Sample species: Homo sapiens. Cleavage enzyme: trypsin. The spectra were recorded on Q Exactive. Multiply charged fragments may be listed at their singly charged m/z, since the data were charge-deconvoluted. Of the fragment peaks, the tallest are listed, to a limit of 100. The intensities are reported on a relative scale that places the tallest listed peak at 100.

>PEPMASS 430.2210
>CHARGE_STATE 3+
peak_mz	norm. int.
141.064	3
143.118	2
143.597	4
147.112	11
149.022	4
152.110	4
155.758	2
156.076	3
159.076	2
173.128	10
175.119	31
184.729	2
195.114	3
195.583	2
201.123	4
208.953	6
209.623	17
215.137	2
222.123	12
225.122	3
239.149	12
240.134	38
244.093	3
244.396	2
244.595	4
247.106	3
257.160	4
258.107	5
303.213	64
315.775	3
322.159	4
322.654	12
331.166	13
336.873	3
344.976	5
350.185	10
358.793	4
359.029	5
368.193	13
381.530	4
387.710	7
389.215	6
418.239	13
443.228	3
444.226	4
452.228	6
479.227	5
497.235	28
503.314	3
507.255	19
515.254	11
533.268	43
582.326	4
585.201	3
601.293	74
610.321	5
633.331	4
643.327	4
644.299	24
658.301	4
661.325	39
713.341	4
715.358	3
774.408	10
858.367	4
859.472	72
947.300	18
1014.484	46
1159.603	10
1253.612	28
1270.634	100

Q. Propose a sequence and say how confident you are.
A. EKQELQDDKR
ID confidence: confident, 99%
Other possibilities: nothing close

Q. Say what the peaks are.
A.
175.12  y1
303.21  y2
152.11  y2++
418.24  y3
209.62  y3++
533.27  y4
661.33  y5
331.17  y5++
774.41  y6
387.71  y6++
452.23  y7++
1159.60  y9
143.60  y2-NH3++
515.25  y4-H2O
644.30  y5-NH3
322.16  y5-H2O++
322.65  y5-NH3++
443.23  y7-H2O++
1014.48  y8-NH3
507.26  y8-H2O++
240.13  b2-H2O
368.19  b3-H2O
497.24  b4-H2O
610.32  b5-H2O
244.09  int QD
257.16  int KQ
258.11  int QE

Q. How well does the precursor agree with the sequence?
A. A theoretical m/z of 430.2212 puts the error at -0.6 ppm.

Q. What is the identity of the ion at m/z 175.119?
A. Assignment for m/z 175.119: y1, i.e. the last residue (R), charge 1+.